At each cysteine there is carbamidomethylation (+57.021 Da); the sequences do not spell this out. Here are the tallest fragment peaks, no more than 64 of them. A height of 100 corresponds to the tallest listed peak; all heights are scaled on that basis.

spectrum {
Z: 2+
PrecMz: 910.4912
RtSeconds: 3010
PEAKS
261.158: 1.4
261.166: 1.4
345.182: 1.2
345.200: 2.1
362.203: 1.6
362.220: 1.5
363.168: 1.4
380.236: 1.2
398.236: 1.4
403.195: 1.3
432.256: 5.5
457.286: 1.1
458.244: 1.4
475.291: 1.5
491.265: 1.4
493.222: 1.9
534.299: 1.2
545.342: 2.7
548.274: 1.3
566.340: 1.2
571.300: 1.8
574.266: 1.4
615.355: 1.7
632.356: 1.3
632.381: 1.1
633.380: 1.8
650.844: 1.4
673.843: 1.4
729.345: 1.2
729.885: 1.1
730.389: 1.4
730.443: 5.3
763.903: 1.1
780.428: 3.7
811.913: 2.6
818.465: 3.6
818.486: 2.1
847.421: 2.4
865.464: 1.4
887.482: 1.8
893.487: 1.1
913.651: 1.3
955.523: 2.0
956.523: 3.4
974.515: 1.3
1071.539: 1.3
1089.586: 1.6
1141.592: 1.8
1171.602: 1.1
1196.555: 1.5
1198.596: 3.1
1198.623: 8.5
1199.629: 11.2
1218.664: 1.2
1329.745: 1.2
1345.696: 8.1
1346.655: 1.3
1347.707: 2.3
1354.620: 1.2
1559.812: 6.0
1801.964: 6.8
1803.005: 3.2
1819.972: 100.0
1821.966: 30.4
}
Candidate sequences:
* LFTLFGGEHSVSIGSIR, 99%
Modified residues: none | Chemical formula: C83H130N22O24 | Calculated monoisotopic mass: 1818.9628 Da | Precursor error: +2.8 ppm | Bonds covered: 10 of 16 | Organism: Chryseobacterium nematophagum | Precursor neutral mass: 1818.968 Da | Order not fixed by the main ion series: L1-F2, G7-E8, S10-V11, G14-R17
Identified fragments:
- b2, 261.158
- b3, 362.203
- y4, 432.256
- b4-H2O, 457.286
- b4, 475.291
- y5, 545.342
- y11 2+, 571.300
- y6-NH3, 615.355
- y6, 632.381
- y14 2+, 729.885
- y14 2+ isotope, 730.389
- y8, 818.465
- b8-H2O, 847.421
- y9, 955.523
- b10-H2O, 1071.539
- y11, 1141.592
- y12, 1198.623
- y12 isotope, 1199.629
- y13, 1345.696
- y15, 1559.812
- p, 1819.972

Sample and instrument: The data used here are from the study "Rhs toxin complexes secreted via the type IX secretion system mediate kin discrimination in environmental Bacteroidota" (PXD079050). Organism: Chryseobacterium nematophagum. Sample conditions: material: culture supernatant (secreted proteins); genotype: wild type; time: overnight culture; extract: TCA precipitation. The protease used was trypsin. The instrument in this experiment was timsTOF HT.